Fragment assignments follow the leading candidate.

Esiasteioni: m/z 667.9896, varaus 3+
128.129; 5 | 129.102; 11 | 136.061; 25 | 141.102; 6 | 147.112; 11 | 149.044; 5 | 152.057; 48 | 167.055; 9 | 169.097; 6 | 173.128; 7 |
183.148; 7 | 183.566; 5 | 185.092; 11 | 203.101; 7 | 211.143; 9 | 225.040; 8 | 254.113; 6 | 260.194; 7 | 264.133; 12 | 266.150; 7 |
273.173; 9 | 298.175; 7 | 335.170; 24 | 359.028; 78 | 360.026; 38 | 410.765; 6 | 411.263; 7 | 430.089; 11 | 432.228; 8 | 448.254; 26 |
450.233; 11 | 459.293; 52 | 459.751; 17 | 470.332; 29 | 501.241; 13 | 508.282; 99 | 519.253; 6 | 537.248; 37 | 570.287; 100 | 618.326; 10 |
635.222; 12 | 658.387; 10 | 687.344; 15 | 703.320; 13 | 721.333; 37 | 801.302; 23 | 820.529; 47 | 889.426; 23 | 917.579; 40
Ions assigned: y1 at 147.112 | y2 at 260.194 | y4 at 470.332 | y8++ at 459.751 | y9++ at 508.282 | b6 at 635.222 | y1-H2O at 129.102 | y8-H3PO4 at 820.529 | y8-H3PO4++ at 410.765 | y9-H3PO4 at 917.579 | y9-H3PO4++ at 459.293 | b6-H3PO4 at 537.248 | b8-H3PO4 at 721.333 | b8-H2O at 801.302 | b10-H3PO4 at 889.426 | PA-CO internal at 141.102 | PA internal at 169.097 | PI-CO internal at 183.148 | PS internal at 185.092 | PI internal at 211.143 | PPA internal at 266.150 | PPAPS internal at 450.233
Candidate: MAS[Phospho]PPAPSPAPPAIS[Phospho]PIIK (0.90)
PTMs: phosphorylation on S3 and phosphorylation on S15; Calculated monoisotopic mass: 2000.9448 Da; Precursor mass error: +1.1 ppm; Backbone bonds with an ion: 6 of 18; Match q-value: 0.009; Observed mass: 2000.947 Da; Order not fixed by the main ion series: M1-A6, P7-A10, P12-S15, P16-I17

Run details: Origin (species): Homo sapiens. Sample conditions: material: cancer cell line. The digesting enzyme was trypsin. MS/MS acquired on Q Exactive Plus.